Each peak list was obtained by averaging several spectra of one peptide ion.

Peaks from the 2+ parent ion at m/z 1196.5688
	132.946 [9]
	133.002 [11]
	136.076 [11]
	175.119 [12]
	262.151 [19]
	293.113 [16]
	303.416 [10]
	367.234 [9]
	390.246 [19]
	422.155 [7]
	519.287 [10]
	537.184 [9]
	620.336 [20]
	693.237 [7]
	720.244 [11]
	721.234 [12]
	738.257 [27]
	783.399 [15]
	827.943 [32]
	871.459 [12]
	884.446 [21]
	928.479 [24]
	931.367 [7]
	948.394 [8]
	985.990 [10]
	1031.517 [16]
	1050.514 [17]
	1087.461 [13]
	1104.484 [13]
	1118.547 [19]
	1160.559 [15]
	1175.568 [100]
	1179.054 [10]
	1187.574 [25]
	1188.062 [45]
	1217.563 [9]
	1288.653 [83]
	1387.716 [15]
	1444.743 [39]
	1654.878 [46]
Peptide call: YEEDNSPLGVIGSFTYTEKSR
Chance of being right: 0.99
Other contenders: n/a
Elemental formula: C105H158N26O38 | Theoretical neutral mass: 2391.1230 Da | Taxon: Escherichia coli | Residues whose order the peaks leave open: Y1-E2, P7-L8
Marked peaks: 1175.568 is y(10)+, 1288.653 is y(11)+, 1654.878 is y(15)+, 1188.062 is precursor-NH3++, 1444.743 is y(13)+, 827.943 is y(15)++, 738.257 is b(6)+, 1187.574 is precursor-H2O++, 928.479 is y(17)++, 884.446 is y(7)+, 620.336 is y(5)+, 390.246 is y(3)+, 1118.547 is y(9)+, 262.151 is y(2)+, 1050.514 is y(19)++, 1031.517 is y(8)+, 293.113 is b(2)+, 783.399 is y(6)+, 1387.716 is y(12)+, 1104.484 is b(10)+, 1087.461 is b(10)-NH3+, 871.459 is y(16)++, 175.119 is y(1)+, 721.234 is b(6)-NH3+, 720.244 is b(6)-H2O+, 136.076 is imm Y, 519.287 is y(4)+, 985.990 is y(18)++, 537.184 is b(4)+, 367.234 is PLGV internal, 1217.563 is b(11)+, 948.394 is b(8)+, 422.155 is b(3)+, 931.367 is b(8)-NH3+

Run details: Sample organism: Escherichia coli. The spectra were recorded with HCD fragmentation.